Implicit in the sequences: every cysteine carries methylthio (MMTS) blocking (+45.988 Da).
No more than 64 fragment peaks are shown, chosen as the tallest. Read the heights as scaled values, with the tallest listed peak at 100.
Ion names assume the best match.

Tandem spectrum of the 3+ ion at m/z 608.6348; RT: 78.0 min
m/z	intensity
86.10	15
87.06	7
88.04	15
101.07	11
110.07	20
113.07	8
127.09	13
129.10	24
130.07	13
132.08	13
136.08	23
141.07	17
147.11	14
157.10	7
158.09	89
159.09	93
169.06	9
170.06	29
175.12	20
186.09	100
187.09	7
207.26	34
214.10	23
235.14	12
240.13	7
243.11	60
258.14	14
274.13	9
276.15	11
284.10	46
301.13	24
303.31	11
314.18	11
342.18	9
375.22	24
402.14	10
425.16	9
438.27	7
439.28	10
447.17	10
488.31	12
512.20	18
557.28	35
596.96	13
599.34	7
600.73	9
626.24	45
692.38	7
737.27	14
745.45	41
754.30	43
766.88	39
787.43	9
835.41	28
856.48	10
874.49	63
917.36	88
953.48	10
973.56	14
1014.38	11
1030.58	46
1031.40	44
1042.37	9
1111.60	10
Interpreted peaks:
y1+ 175.12
y6+ 787.43
y11++ 692.38
y12++ 766.88
y13++ 835.41
y13+++ 557.28
y1-NH3+ 158.09
b3-H2O+ 274.13
a2+ 127.09
immonium L/I 86.10
immonium Q 101.07
immonium H 110.07
Sequences that fit:
1. GPHCERPLTQEELLR | 90%
Modifications: only the fixed ones
Formula: C76H126N24O24S2
Error: +0.4 ppm
Cleavages seen: 5 of 14
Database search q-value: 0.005
Protein match: Vacuolar protein sorting-associated protein 72 homolog (Vps72, Q62481)
Order not shown by the fragments: G1-P2, E5-T9, Q10-L14
Probably co-isolated: NAGVEGSLIVEK [z=2] - y1+ 147.11, b2+ 186.09, b3+ 243.11, y2+ 276.15, b4+ 342.18, y3+ 375.22, y4+ 488.31, y7+ 745.45, y8+ 874.49, y9+ 973.56, y10+ 1030.58

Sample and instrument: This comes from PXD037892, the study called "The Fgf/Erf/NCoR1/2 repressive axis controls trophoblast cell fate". Source species: Mus musculus. Protease: trypsin. Which fragmentation method? HCD.